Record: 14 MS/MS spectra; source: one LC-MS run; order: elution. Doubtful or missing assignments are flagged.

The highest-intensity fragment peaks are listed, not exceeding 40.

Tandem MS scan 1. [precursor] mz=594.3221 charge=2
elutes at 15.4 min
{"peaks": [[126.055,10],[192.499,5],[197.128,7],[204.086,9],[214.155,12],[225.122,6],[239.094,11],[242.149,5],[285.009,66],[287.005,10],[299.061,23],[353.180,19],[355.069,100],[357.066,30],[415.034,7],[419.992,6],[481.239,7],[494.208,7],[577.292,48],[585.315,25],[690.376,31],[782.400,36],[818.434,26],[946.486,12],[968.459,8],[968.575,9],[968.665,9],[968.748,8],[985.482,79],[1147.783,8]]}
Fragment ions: a2 (214.155) | b2-NH3 (225.122) | b2 (242.149) | b3-NH3 (353.180) | b4-NH3 (481.239) | y5 (577.292) | parent-H2O++ (585.315) | y6 (690.376) | y7 (818.434) | y8 (946.486)
Proposed peptides:
- QLQQISQQSK 90%
Cleavages seen: 4 of 9; Organism: Spironucleus salmonicida; Precursor neutral mass: 1186.630 Da

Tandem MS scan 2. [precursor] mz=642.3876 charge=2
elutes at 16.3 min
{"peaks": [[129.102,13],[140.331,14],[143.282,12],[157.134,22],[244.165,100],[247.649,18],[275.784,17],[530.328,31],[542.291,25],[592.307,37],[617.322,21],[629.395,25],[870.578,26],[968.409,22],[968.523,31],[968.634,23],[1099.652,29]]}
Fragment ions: y1-H2O (129.102) | a2 (157.134) | y2 (244.165) | y5 (530.328) | b5 (542.291) | y6 (629.395) | y8 (870.578) | y10 (1099.652)
Proposed peptides:
- ALNDKLVASKPK 99%
Cleavages seen: 6 of 11; Organism: Spironucleus salmonicida; Precursor neutral mass: 1282.761 Da

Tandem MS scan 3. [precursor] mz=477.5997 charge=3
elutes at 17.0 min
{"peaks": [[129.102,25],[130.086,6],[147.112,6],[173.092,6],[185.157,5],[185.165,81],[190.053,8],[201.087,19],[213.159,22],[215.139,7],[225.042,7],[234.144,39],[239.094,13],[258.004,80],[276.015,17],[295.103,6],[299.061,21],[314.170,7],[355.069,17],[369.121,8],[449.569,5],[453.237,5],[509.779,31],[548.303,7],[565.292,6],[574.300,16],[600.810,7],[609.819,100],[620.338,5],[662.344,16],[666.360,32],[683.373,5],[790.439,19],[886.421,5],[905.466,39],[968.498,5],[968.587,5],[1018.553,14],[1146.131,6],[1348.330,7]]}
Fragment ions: y1-H2O (129.102) | y1-NH3 (130.086) | y1 (147.112) | int AE-CO (173.092) | a2 (185.165) | int AE (201.087) | b2 (213.159) | y2 (234.144) | int IAE (314.170) | y8++ (453.237) | y9++ (509.779) | y5 (548.303) | y10-H2O++ (565.292) | y10++ (574.300) | y11-H2O++ (600.810) | y11++ (609.819) | y6 (662.344) | y12++ (666.360) | y7 (790.439) | y8 (905.466) | y9 (1018.553)
Proposed peptides:
- VIAEIDKNSQVSK 99%
Cleavages seen: 10 of 12; Organism: Spironucleus salmonicida; Precursor neutral mass: 1429.777 Da

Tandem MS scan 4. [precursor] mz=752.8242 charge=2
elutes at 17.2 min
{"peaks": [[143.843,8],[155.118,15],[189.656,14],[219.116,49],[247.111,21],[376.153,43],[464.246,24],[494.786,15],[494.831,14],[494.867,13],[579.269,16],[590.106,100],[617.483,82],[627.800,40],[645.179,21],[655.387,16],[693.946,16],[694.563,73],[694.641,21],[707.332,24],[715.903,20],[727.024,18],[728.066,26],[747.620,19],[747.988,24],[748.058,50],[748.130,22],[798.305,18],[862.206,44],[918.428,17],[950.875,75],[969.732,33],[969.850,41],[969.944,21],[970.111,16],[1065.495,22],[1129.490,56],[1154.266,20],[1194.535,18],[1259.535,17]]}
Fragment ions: a2 (219.116) | b2 (247.111) | b3 (376.153) | y4 (464.246) | y5 (579.269) | y6 (707.332) | b6 (798.305) | y8-CH4SO (918.428) | y9-CH4SO (1065.495) | y9 (1129.490) | y10-CH4SO (1194.535)
Proposed peptides:
- M[Oxidation]VEFM[Oxidation]QQDSTTR 90%
Cleavages seen: 5 of 11; Organism: Spironucleus salmonicida; Precursor neutral mass: 1503.634 Da

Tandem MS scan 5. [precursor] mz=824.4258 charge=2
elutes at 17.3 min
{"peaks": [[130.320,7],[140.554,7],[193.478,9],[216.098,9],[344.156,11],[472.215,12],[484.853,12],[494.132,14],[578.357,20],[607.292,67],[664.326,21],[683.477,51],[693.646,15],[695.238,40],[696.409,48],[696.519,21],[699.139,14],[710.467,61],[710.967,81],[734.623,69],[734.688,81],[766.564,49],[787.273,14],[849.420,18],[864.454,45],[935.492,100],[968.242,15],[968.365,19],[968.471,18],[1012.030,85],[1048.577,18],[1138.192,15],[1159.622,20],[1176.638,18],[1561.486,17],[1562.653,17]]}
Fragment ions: b2 (216.098) | b3 (344.156) | b4 (472.215) | y8 (864.454) | y9 (935.492) | y10 (1048.577) | y11 (1176.638)
Proposed peptides:
- SQQQQIAAGENFAKK 90%
Cleavages seen: 6 of 14; Organism: Spironucleus salmonicida; Precursor neutral mass: 1646.837 Da

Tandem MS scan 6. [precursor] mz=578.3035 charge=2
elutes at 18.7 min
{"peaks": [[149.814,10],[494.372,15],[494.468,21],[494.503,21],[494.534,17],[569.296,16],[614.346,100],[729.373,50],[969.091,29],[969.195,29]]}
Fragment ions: parent-H2O++ (569.296) | y5 (614.346) | y6 (729.373)
Proposed peptides:
- QANIDPELQK 60%
Precursor neutral mass: 1154.592 Da

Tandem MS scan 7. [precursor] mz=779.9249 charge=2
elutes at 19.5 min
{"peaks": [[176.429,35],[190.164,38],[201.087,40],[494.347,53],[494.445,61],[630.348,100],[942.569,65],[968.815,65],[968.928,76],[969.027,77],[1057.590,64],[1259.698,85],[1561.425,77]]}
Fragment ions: b2 (201.087) | y12++ (630.348) | y9 (942.569) | y10 (1057.590) | y12 (1259.698)
Proposed peptides:
- AEVTTDGKNLIVNGK 90%
Cleavages seen: 4 of 14; Precursor neutral mass: 1557.835 Da

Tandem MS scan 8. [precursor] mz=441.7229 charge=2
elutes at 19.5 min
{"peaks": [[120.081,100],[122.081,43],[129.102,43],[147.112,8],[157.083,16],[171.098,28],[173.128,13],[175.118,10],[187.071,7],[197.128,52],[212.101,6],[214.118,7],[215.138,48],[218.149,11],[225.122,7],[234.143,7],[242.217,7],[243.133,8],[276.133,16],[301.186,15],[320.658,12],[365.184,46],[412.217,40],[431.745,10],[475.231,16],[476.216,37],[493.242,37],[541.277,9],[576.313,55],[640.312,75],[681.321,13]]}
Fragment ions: immonium F (120.081) | y1-H2O (129.102) | y1 (147.112) | a2 (215.138) | y2 (218.149) | b2-H2O (225.122) | b2 (243.133) | int FQ (276.133) | y3-CH4SO (301.186) | y5++ (320.658) | y3 (365.184) | y4-H2O (475.231) | y4-NH3 (476.216) | y4 (493.242) | y5-CH4SO (576.313) | y5 (640.312)
Proposed peptides:
- ELFQM[Oxidation]AK 99%
Cleavages seen: 5 of 6; Organism: Spironucleus salmonicida; Precursor neutral mass: 881.431 Da

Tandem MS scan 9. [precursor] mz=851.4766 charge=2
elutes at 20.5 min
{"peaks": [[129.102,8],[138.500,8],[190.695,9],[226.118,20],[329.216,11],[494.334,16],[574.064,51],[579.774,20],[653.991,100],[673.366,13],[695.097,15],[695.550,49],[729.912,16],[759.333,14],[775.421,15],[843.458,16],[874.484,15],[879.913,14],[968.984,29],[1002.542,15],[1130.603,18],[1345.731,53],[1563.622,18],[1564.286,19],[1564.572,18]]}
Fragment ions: y1-H2O (129.102) | b3-H2O (226.118) | int ISK (329.216) | y12++ (673.366) | y13++ (729.912) | y7 (775.421) | y8 (874.484) | y9 (1002.542) | y10 (1130.603) | y12 (1345.731)
Proposed peptides:
- ATAISKQQVVDAELTK 90%
Cleavages seen: 6 of 15; Organism: Spironucleus salmonicida; Precursor neutral mass: 1700.939 Da

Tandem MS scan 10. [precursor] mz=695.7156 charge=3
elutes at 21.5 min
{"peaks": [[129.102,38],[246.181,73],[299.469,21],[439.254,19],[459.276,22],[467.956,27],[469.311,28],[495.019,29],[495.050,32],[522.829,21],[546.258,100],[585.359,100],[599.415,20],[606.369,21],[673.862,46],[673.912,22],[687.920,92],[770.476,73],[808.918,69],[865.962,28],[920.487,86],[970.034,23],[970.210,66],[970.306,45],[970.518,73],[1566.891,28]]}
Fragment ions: y1-H2O (129.102) | y2 (246.181) | int PIEV (439.254) | y8++ (459.276) | b4 (469.311) | y5 (585.359) | b5 (606.369) | y7 (770.476) | y15++ (808.918) | b17++ (920.487)
Proposed peptides:
- INKLHSGTSTEFGKPIEVK 90%
Cleavages seen: 6 of 18; Organism: Spironucleus salmonicida; Precursor neutral mass: 2084.125 Da

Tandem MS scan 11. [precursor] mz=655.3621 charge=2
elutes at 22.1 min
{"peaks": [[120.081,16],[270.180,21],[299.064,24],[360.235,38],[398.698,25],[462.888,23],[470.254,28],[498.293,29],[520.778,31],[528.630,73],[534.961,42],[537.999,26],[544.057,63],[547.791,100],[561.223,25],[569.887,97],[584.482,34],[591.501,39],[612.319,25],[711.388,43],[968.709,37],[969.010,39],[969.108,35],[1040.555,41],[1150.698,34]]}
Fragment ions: b3 (270.180) | y3 (360.235) | y8++ (470.254) | y9++ (520.778) | y5 (612.319) | y6 (711.388) | y9 (1040.555)
Proposed peptides:
- GVITDIVHDKGR 90%
Cleavages seen: 5 of 11; Organism: Spironucleus salmonicida; Precursor neutral mass: 1308.710 Da

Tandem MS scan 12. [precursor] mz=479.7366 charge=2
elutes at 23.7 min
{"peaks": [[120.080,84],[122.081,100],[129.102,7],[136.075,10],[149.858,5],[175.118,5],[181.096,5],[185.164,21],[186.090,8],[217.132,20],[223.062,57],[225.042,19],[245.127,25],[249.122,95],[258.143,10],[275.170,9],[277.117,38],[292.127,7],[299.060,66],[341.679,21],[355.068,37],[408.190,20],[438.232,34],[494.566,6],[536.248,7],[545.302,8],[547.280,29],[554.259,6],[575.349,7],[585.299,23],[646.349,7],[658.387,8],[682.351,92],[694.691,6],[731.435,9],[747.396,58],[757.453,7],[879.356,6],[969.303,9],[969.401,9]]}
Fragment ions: immonium F (120.080) | y1-H2O (129.102) | immonium Y (136.075) | int PF-CO (217.132) | int PF (245.127) | a2 (249.122) | y2-NH3 (258.143) | y2 (275.170) | b2 (277.117) | int YQ (292.127) | y5++ (341.679) | int PFY (408.190) | y3 (438.232) | int PFYQ (536.248) | y4 (585.299) | y5 (682.351)
Proposed peptides:
- FEPFYQK 95%
Cleavages seen: 4 of 6; Organism: Spironucleus salmonicida; Precursor neutral mass: 957.459 Da

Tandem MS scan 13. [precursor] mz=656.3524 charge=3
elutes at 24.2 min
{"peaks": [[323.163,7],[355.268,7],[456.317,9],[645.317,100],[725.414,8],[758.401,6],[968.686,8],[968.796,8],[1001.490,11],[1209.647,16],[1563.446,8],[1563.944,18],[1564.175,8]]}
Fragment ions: y6++ (323.163) | b3 (355.268) | b4 (456.317) | y6 (645.317) | b7 (725.414) | y7 (758.401) | y9 (1001.490) | b11 (1209.647)
Proposed peptides:
- KIITPGDLQDQIPSENAK 90%
Cleavages seen: 6 of 17; Organism: Spironucleus salmonicida; Precursor neutral mass: 1966.035 Da

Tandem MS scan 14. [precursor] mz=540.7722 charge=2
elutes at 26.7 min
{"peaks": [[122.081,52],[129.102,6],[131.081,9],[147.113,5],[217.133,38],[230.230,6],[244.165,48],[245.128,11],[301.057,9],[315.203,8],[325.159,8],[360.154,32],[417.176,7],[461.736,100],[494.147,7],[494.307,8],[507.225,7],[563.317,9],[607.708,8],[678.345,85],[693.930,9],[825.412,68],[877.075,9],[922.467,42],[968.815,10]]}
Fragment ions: y1-H2O (129.102) | a2 (131.081) | y1 (147.113) | int PF-CO (217.133) | y2 (244.165) | int PF (245.128) | y3 (315.203) | int PFD (360.154) | y8++ (461.736) | int PFDF (507.225) | y5 (563.317) | y6 (678.345) | y7 (825.412) | y8 (922.467)
Proposed peptides:
- GTPFDFTAPK 99%
Cleavages seen: 7 of 9; Precursor neutral mass: 1079.530 Da

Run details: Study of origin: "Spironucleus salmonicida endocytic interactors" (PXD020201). The analysed material came from Spironucleus salmonicida. Sample details: extract: native anti-HA co-immunoprecipitation eluate. The enzyme used for digestion was trypsin. MS instrument: Orbitrap Fusion Lumos.